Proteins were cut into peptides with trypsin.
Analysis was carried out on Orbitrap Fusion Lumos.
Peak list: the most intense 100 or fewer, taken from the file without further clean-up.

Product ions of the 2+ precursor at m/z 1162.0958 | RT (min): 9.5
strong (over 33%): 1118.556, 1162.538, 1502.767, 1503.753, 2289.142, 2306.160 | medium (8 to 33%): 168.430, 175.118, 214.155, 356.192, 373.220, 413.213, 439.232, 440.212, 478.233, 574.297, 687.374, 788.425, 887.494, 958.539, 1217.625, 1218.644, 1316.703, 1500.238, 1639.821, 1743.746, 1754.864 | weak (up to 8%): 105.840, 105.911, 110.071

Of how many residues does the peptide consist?
Number of residues: 21.

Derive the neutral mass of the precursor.
Result 2322.177 Da; calc: (m/z − 1.00728) × 2.

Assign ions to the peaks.
1118.556: y10+ | 1502.767: y14+ | 788.425: y7+ | 1316.703: y12+ | 1217.625: y11+ | 958.539: y9+ | 574.297: y5+ | 356.192: b3+ | 440.212: b4-NH3+ | 373.220: y3+ | 887.494: y8+ | 1639.821: y15+ | 687.374: y6+ | 439.232: b4-H2O+ | 214.155: a2+ | 175.118: y1+ | 110.071: imm. H

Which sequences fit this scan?
1) QINTLNHGEVVC[+57.0215]AVTISNPTR: 0.99

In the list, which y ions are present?
y1, y3, y5, y6, y7, y8, y9, y10, y11, y12, y14 and y15.

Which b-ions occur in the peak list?
b3.

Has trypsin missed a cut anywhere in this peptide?
None.